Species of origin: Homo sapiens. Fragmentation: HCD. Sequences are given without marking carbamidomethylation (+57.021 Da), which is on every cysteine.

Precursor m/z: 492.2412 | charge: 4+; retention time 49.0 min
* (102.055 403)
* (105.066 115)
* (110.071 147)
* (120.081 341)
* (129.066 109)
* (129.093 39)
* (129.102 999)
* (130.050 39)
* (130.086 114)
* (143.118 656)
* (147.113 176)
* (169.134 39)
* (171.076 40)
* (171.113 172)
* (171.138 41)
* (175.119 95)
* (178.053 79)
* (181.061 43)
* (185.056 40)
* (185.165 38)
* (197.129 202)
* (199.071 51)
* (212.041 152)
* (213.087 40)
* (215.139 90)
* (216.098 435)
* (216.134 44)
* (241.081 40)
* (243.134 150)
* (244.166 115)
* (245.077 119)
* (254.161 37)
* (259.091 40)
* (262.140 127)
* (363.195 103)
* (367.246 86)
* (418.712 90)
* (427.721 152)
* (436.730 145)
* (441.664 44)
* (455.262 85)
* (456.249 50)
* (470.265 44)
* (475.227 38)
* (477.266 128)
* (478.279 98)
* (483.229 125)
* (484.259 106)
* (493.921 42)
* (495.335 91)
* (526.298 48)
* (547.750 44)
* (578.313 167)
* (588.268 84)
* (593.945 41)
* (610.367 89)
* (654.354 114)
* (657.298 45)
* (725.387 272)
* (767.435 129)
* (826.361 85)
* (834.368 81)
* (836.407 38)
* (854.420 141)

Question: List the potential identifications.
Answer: AVKPTENNEEEFTSKDK 99%

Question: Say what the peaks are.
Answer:
* 129.102 = y1-H2O
* 143.118 = a2
* 102.055 = imm E
* 120.081 = imm F
* 725.387 = y6
* 147.113 = y1
* 171.113 = b2
* 578.313 = y5
* 427.721 = b8++
* 477.266 = y4
* 262.140 = y2
* 130.086 = y1-NH3
* 363.195 = y6++
* 418.712 = b8-H2O++
* 834.368 = y14++
* 836.407 = y7-H2O

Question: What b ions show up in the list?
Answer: b2 and b8.

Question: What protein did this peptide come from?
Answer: Eukaryotic translation initiation factor 5B (EIF5B, O60841), residues 80 to 96.

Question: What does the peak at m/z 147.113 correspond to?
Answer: The signal at m/z 147.113 corresponds to y1, namely the last residue (K), charge 1+.